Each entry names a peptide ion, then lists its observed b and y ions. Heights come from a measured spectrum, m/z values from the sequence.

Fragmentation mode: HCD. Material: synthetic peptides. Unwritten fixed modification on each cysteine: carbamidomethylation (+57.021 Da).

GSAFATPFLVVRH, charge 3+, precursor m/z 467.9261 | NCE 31
1. 145.061(14%) b(2)
2. 156.077(14%) y(1)
3. 216.098(6%) b(3)
4. 255.661(4%) y(4)²⁺
5. 312.178(7%) y(2)
6. 385.737(6%) y(6)²⁺
7. 411.246(27%) y(3)
8. 434.264(100%) y(7)²⁺
9. 484.787(24%) y(8)²⁺
10. 510.315(43%) y(4)
11. 520.306(10%) y(9)²⁺
12. 593.840(6%) y(10)²⁺
13. 623.399(43%) y(5)
14. 770.467(22%) y(6)
15. 867.520(61%) y(7)
16. 968.568(5%) y(8)
17. 1039.605(6%) y(9)

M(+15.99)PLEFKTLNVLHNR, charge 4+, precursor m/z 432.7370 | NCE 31
1. 175.119(20%) y(1)
2. 213.614(16%) y(3)²⁺
3. 245.095(4%) b(2)
4. 270.156(8%) y(4)²⁺
5. 289.162(21%) y(2)
6. 319.690(5%) y(5)²⁺
7. 322.854(2%) y(8)³⁺
8. 358.180(4%) b(3)
9. 365.552(3%) y(9)³⁺
10. 376.712(17%) y(6)²⁺
11. 414.575(16%) y(10)³⁺
12. 426.221(100%) y(3)
13. 433.254(31%) y(7)²⁺
14. 457.589(5%) y(11)³⁺
15. 483.778(35%) y(8)²⁺
16. 487.222(4%) b(4)
17. 495.284(8%) y(12)³⁺
18. 527.635(14%) y(13)³⁺
19. 539.305(49%) y(4)
20. 545.784(2%) b(9)²⁺
21. 547.825(12%) y(9)²⁺
22. 621.359(13%) y(10)²⁺
23. 634.291(1%) b(5)
24. 638.373(15%) y(5)
25. 685.881(12%) y(11)²⁺
26. 742.423(8%) y(12)²⁺
27. 752.416(21%) y(6)
28. 865.500(3%) y(7)
29. 966.548(7%) y(8)

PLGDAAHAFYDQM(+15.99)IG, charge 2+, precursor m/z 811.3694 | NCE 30
1. 189.123(18%) y(2)
2. 211.144(26%) b(2)
3. 268.166(11%) b(3)
4. 331.666(2%) b(7)²⁺
5. 336.159(21%) y(3)
6. 367.185(4%) b(8)²⁺
7. 383.193(25%) b(4)
8. 440.719(12%) b(9)²⁺
9. 454.230(8%) b(5)
10. 464.217(4%) y(4)
11. 522.251(9%) b(10)²⁺
12. 525.267(11%) b(6)
13. 579.764(39%) b(11)²⁺
14. 643.794(100%) b(12)²⁺
15. 662.326(35%) b(7)
16. 717.311(53%) b(13)²⁺
17. 733.363(39%) b(8)
18. 773.853(1%) b(14)²⁺
19. 880.431(37%) b(9)
20. 1043.495(26%) b(10)
21. 1097.472(4%) y(9)
22. 1158.521(36%) b(11)
23. 1168.509(2%) y(10)
24. 1239.546(1%) y(11)
25. 1286.580(28%) b(12)
26. 1411.595(5%) y(13)
27. 1433.615(8%) b(13)

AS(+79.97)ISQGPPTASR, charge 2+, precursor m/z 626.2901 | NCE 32
1. 175.119(7%) y(1)
2. 239.043(2%) b(2)
3. 262.151(5%) y(2)
4. 314.674(8%) y(6)²⁺
5. 333.188(4%) y(3)
6. 407.214(2%) y(8)²⁺
7. 434.236(3%) y(4)
8. 450.730(3%) y(9)²⁺
9. 531.289(11%) y(5)
10. 628.341(64%) y(6)
11. 685.363(100%) y(7)
12. 813.421(25%) y(8)
13. 900.453(56%) y(9)
14. 1013.537(3%) y(10)

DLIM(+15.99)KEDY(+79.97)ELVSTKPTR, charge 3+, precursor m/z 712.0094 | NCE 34
1. 175.119(16%) y(1)
2. 229.118(35%) b(2)
3. 251.161(3%) y(4)²⁺
4. 276.167(2%) y(2)
5. 301.685(4%) y(5)²⁺
6. 342.202(14%) b(3)
7. 345.201(29%) y(6)²⁺
8. 373.219(63%) y(3)
9. 394.735(14%) y(7)²⁺
10. 451.277(5%) y(8)²⁺
11. 489.238(4%) b(4)
12. 501.314(20%) y(4)
13. 552.720(3%) b(8)²⁺
14. 602.362(25%) y(5)
15. 637.313(2%) y(10)²⁺
16. 689.394(100%) y(6)
17. 694.826(2%) y(11)²⁺
18. 746.375(2%) b(6)
19. 759.348(2%) y(12)²⁺
20. 788.462(30%) y(7)
21. 823.395(6%) y(13)²⁺
22. 861.402(4%) b(7)
23. 896.913(1%) y(14)²⁺
24. 901.547(7%) y(8)
25. 1104.432(3%) b(8)
26. 1233.474(5%) b(9)

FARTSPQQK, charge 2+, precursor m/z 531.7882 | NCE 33
1. 147.113(41%) y(1)
2. 219.113(5%) b(2)
3. 275.171(16%) y(2)
4. 330.677(18%) b(6)²⁺
5. 375.214(10%) b(3)
6. 394.706(20%) b(7)²⁺
7. 403.230(5%) y(3)
8. 458.254(4%) y(8)²⁺
9. 458.735(4%) b(8)²⁺
10. 476.262(5%) b(4)
11. 500.283(14%) y(4)
12. 563.294(62%) b(5)
13. 587.315(4%) y(5)
14. 660.346(6%) b(6)
15. 688.362(4%) y(6)
16. 788.405(100%) b(7)
17. 915.501(5%) y(8)
18. 916.464(33%) b(8)

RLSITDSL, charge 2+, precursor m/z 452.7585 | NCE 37
1. 132.102(67%) y(1)
2. 219.134(23%) y(2)
3. 270.192(6%) b(2)
4. 357.224(21%) b(3)
5. 470.309(15%) b(4)
6. 571.356(10%) b(5)
7. 686.383(100%) b(6)
8. 773.415(15%) b(7)

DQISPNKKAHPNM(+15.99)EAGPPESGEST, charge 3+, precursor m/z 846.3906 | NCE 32
1. 120.066(29%) y(1)
2. 207.098(78%) y(2)
3. 244.093(100%) b(2)
4. 336.140(4%) y(3)
5. 357.177(22%) b(3)
6. 444.209(10%) b(4)
7. 480.194(7%) y(5)
8. 560.299(8%) b(10)²⁺
9. 665.847(2%) b(12)²⁺
10. 706.289(6%) y(7)
11. 739.364(4%) b(13)²⁺
12. 803.342(14%) y(8)
13. 803.886(8%) b(14)²⁺
14. 839.404(15%) b(15)²⁺
15. 860.363(4%) y(9)
16. 867.915(87%) b(16)²⁺
17. 911.495(2%) b(8)
18. 916.441(17%) b(17)²⁺
19. 964.968(2%) b(18)²⁺
20. 982.532(2%) b(9)
21. 1029.489(22%) b(19)²⁺
22. 1073.005(6%) b(20)²⁺
23. 1090.997(1%) y(21)²⁺
24. 1101.516(9%) b(21)²⁺
25. 1119.591(10%) b(10)
26. 1166.037(11%) b(22)²⁺